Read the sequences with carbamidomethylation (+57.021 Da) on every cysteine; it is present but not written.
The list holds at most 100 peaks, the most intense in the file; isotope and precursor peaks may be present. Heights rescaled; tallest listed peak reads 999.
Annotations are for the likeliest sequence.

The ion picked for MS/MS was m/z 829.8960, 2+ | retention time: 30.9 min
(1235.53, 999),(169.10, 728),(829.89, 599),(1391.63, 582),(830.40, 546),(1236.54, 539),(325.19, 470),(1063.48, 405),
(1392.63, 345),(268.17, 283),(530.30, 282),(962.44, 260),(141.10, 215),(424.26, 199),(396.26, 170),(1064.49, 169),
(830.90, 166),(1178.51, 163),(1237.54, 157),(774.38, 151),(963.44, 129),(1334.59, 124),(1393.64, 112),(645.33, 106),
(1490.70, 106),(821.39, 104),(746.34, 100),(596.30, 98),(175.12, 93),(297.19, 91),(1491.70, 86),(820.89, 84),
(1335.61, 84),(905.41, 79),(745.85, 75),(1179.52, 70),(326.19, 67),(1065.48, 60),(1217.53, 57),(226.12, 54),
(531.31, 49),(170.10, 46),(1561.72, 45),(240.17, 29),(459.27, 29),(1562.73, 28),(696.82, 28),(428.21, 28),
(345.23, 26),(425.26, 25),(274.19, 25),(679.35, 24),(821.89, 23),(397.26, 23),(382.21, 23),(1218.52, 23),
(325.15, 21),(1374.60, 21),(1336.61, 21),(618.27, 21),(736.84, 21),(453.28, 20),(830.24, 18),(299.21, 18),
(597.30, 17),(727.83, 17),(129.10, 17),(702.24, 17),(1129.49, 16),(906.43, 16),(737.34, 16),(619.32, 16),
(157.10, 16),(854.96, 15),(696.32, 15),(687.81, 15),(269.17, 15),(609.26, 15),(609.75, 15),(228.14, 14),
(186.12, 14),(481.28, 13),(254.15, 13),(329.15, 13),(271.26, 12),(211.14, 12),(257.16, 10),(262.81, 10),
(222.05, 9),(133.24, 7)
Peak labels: 129.10 (internal VG-CO), 141.10 (a2), 157.10 (internal VG), 169.10 (b2), 170.10 (b2 13C), 175.12 (y1), 228.14 (internal AVG), 240.17 (a3), 257.16 (y2-NH3), 268.17 (b3), 274.19 (y2), 297.19 (a4), 325.19 (b4), 326.19 (b4 13C), 329.15 (internal GVGD), 345.23 (y3), 396.26 (a5), 397.26 (a5 13C), 424.26 (b5), 425.26 (b5 13C), 453.28 (a6), 459.27 (y4), 481.28 (b6), 530.30 (y5), 531.31 (y5 13C), 596.30 (b7), 597.30 (b7 13C), 609.26 (y12-H2O(2+)), 609.75 (y12-NH3(2+)), 618.27 (y12(2+)), 645.33 (y6), 687.81 (y14-NH3(2+)), 696.32 (y14(2+)), 736.84 (y15-H2O(2+)), 737.34 (y15-H2O(2+) 13C), 745.85 (y15(2+)), 774.38 (y7), 820.89 (precursor-H2O(2+)), 821.39 (precursor-NH3(2+)), 821.89 (precursor-NH3(2+) 13C), 829.89 (precursor(2+)), 830.40 (precursor(2+) 13C), 830.90 (precursor(2+) 13C2), 905.41 (y8), 962.44 (y9), 963.44 (y9 13C), 1063.48 (y10), 1064.49 (y10 13C), 1129.49 (b12), 1178.51 (y11), 1179.52 (y11 13C), 1217.53 (y12-H2O), 1235.53 (y12), 1236.54 (y12 13C), 1237.54 (y12 13C2), 1334.59 (y13), 1374.60 (y14-NH3), 1391.63 (y14), 1392.63 (y14 13C), 1393.64 (y14 13C2), 1490.70 (y15), 1491.70 (y15 13C), 1561.72 (y16), 1562.73 (y16 13C)
Top hit: PAVGVGDTGMEDANAVR
Reliability: 0.99
Close rivals: -
Formula: C67H111N21O26S | Explained intensity: 93% | Organism: Homo sapiens | Residues the ladder does not order: none

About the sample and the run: The sample was sourced from Homo sapiens. The proteins were cleaved with trypsin. Fragmentation technique: HCD.